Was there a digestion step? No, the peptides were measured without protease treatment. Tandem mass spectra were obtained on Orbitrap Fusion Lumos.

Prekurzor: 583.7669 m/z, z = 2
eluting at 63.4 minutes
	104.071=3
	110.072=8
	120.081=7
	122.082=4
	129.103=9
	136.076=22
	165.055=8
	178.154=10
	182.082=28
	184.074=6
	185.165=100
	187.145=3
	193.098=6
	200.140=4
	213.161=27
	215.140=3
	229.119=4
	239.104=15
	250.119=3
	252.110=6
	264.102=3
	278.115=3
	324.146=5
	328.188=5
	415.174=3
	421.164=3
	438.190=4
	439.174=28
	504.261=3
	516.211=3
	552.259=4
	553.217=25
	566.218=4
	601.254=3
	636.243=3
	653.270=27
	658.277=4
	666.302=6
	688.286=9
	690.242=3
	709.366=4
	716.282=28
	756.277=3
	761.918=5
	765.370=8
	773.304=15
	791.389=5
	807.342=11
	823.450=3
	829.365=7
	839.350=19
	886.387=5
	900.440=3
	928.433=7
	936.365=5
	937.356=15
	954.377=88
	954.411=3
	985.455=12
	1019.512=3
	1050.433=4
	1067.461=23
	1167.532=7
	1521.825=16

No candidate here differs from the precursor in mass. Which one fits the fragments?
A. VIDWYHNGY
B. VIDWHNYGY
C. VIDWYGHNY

The peptide is VIDWHNYGY (B). Matched b and y ion counts: 10 for A, 12 for B and 8 for C.

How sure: 0.99
Annotated peaks:
immonium H 110.07
immonium Y 136.08
y_1 182.08
a_2 185.17
b_2 213.16
int ID 229.12
y_2 239.10
int NY-CO 250.12
int HN 252.11
int NY 278.12
int WH 324.15
b_3 328.19
int HNY 415.17
int WHN 438.19
int DWH 439.17
y_4 516.21
int IDWH 552.26
int DWHN 553.22
int WHNY 601.25
y_5-NH3 636.24
y_5 653.27
b_6 765.37
y_6 839.35
a_7 900.44
b_7 928.43
y_7-H2O 936.37
y_7-NH3 937.36
y_7 954.38
b_8 985.46
y_8-NH3 1050.43
y_8 1067.46